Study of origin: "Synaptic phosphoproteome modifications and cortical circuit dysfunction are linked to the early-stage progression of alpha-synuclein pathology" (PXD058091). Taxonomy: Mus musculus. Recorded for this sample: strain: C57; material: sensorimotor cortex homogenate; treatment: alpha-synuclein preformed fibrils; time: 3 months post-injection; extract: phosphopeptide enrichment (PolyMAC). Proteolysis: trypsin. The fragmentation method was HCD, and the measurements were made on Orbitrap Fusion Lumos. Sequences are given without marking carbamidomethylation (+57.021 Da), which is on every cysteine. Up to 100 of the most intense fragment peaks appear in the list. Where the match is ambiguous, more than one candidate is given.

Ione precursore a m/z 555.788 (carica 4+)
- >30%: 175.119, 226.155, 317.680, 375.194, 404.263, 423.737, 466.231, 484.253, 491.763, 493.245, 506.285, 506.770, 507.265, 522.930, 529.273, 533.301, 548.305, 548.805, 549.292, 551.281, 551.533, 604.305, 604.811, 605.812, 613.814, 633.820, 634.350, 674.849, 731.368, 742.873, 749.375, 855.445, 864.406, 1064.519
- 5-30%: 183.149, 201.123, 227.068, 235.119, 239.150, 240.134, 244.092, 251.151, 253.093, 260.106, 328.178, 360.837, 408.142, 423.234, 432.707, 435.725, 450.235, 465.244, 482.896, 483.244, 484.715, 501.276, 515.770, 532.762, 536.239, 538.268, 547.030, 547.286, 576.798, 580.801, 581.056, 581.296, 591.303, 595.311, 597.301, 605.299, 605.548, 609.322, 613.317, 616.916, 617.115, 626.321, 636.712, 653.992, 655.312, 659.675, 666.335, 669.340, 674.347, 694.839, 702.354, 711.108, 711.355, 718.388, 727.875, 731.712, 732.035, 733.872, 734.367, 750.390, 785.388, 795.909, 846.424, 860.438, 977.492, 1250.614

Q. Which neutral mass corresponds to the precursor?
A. By the relation M = (m/z − 1.00728) × 4, M is 2219.123 Da.

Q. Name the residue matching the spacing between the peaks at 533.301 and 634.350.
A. The interval measures 101.049 and matches threonine (T), residue mass 101.048.

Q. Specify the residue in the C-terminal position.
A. Lysine, i.e. K.

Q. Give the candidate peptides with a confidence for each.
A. QDGPLPKPHSVSLN[Deamidated]DTETRK (prob. 99%)

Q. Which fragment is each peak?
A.
m/z 227.07: b2-NH3
m/z 244.09: b2
m/z 317.68: y5^2
m/z 375.19: y6^2
m/z 404.26: y3
m/z 432.71: y7^2
m/z 493.25: b5-H2O
m/z 529.27: b10^2
m/z 532.76: y9^2
m/z 533.30: y4
m/z 551.28: precursor-H2O^4
m/z 551.53: precursor-NH3^4
m/z 613.32: b12-H2O^2
m/z 613.81: b12-NH3^2
m/z 634.35: y5
m/z 659.68: y18^3
m/z 718.39: b7-H2O
m/z 727.88: b14-NH3^2
m/z 731.37: y6-H2O
m/z 733.87: y13-H2O^2
m/z 734.37: y13-NH3^2
m/z 742.87: y13^2
m/z 749.38: y6
m/z 785.39: b15-NH3^2
m/z 846.42: y15-H2O^2
m/z 855.45: y15^2
m/z 864.41: y7
m/z 977.49: y8
m/z 1064.52: y9
m/z 1250.61: y11